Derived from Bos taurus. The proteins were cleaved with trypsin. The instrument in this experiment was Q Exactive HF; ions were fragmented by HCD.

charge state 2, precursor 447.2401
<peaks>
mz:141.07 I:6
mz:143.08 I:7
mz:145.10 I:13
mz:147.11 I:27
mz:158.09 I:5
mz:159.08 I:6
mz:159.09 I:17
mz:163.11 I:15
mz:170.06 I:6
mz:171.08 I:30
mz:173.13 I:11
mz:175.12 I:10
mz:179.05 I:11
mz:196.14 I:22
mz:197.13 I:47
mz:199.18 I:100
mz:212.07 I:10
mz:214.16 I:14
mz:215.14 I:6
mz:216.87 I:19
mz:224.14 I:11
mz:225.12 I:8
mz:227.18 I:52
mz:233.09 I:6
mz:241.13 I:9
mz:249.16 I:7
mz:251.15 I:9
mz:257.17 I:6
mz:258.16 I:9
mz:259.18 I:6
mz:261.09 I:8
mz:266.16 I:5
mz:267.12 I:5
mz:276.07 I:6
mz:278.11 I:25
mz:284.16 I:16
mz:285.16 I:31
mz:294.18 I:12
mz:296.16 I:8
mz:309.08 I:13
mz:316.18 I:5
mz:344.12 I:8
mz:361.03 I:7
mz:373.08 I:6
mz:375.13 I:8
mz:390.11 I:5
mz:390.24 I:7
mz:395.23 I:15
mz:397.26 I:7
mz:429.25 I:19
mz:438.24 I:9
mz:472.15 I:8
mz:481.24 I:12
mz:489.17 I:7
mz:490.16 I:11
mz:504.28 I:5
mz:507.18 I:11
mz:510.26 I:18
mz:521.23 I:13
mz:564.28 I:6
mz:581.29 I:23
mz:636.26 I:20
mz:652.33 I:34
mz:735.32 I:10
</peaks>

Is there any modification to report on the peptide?
No, none to report.

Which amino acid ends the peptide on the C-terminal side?
Lysine, K.

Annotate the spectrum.
147.11 [y1 +K], 294.18 [y2 +F], 395.23 [y3 +T], 510.26 [y4 +D], 581.29 [y5 +A], 652.33 [y6 +A], 224.14 [b2-H2O], 225.12 [b2-NH3], 296.16 [b3-NH3], 481.24 [b5-H2O], 214.16 [a2], 438.24 [parent-H2O++]

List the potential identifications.
QLAADTFK
Confidence in the match: 99%

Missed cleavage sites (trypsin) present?
Missed cleavages: none.

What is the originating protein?
Somatotropin (GH1, P01246), residues 49 to 56 (not unique: other genes encoding it, 5).

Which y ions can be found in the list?
y1, y2, y3, y4, y5 and y6.